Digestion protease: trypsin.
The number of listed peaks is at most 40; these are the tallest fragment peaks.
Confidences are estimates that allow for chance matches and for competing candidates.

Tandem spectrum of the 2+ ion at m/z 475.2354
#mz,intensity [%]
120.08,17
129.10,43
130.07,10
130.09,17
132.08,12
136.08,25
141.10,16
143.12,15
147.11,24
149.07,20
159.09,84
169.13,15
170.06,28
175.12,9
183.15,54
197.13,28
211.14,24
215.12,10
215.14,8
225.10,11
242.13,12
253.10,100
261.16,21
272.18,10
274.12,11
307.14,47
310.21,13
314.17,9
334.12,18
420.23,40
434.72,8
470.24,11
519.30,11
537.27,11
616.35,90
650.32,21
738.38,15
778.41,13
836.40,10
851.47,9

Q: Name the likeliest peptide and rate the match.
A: WM[Oxidation]PVLC[Carbamidomethyl]K
How sure: 0.99

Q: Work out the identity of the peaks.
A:
616.35  y5
159.09  immonium W
307.14  y2
129.10  y1-H2O
420.23  y3
147.11  y1
334.12  b2
130.09  y1-NH3
310.21  internal PVL
470.24  internal PVLC[Carbamidomethyl]
519.30  y4

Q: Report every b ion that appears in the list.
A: b2.

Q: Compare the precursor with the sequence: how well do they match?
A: With a calculated m/z of 475.2353, the error comes to +0.1 ppm.